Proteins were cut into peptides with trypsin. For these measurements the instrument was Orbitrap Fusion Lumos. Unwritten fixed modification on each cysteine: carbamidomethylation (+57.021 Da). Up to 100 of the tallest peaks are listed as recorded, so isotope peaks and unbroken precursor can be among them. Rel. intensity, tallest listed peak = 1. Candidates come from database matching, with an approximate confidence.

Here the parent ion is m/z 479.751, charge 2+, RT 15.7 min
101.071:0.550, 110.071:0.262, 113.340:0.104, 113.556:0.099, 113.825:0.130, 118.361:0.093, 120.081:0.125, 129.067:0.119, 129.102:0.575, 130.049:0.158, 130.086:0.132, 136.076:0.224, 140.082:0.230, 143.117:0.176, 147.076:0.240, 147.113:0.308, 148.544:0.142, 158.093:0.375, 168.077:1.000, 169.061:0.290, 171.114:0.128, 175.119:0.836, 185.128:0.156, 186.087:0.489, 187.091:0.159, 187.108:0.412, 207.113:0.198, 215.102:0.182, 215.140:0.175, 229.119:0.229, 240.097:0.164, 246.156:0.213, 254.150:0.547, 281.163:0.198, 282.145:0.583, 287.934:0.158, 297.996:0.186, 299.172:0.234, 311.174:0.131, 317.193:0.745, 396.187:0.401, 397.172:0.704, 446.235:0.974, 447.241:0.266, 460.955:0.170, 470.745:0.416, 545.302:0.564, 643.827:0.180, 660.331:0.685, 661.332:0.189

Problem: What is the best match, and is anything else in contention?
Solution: QGIDVEAAR, probability 0.99

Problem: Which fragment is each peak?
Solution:
ion	m/z
a1	101.071
int(GI-CO)	143.117
a2	158.093
b2-H2O	168.077
b2-NH3	169.061
int(GI)	171.114
y1	175.119
b2	186.087
b2 13C	187.091
int(DV-CO)	187.108
int(DV)	215.102
int(ID)	229.119
y2	246.156
b3-H2O	281.163
b3-NH3	282.145
b3	299.172
y3	317.193
b4-H2O	396.187
b4-NH3	397.172
y4	446.235
y4 13C	447.241
precursor-H2O²⁺	470.745
y5	545.302
y6	660.331
y6 13C	661.332